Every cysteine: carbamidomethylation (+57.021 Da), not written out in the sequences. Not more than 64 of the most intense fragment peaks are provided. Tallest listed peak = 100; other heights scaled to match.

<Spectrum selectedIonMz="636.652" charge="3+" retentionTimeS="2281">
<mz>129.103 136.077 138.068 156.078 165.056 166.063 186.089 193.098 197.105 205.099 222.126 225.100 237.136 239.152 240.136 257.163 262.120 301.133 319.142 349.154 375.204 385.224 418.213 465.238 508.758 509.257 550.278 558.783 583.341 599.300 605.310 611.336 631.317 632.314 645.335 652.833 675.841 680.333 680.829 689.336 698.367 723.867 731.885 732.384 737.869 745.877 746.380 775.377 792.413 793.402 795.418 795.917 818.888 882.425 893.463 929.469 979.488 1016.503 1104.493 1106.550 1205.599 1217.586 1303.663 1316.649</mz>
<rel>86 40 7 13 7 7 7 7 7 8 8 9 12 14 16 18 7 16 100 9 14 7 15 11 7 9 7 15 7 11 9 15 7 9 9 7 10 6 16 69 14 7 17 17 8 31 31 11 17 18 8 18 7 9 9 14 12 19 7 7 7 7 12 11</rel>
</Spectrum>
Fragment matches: y2+ +HY (319.142) | y3+ +V (418.213) | y5+ +NI (645.335) | y6+ +F (792.413) | y7+ +H (929.469) | y7++ (465.238) | y8+ +S (1016.503) | y8++ (508.758) | y11+ +STV (1303.663) | b2+ +KQ (257.163) | b3+ +Q (385.224) | b5+ +GY (605.310) | b7+ +ST (793.402) | b9+ +VS (979.488) | b10++ +H (558.783) | b11++ +F (632.314) | b12++ +N (689.336) | b13++ +I (745.877) | b14++ +V (795.418) | y2-H2O+ (301.133) | b2-H2O+ (239.152) | b2-NH3+ (240.136) | b7-H2O+ (775.377) | b12-H2O++ (680.333) | b12-NH3++ (680.829) | internal QG (186.089) | internal SH-CO (197.105) | internal SH (225.100) | internal VH (237.136) | internal FN (262.120) | internal QGY (349.154) | internal FNI (375.204) | imm. Y (136.077) | y8++ 13C (509.257) | b13++ 13C (746.380)
Possible peptides:
1) KQQGYSTVSHFNIVHY (secure)
Monoisotopic mass: 1906.9326 Da
Matched intensity: 64%
Bond coverage: 11 of 15
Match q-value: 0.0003
Precursor neutral mass: 1906.934 Da
Specificity: one end was not made by the enzyme

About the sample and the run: Digestion enzyme: trypsin. Which instrument and fragmentation? Orbitrap Exploris 480 and HCD.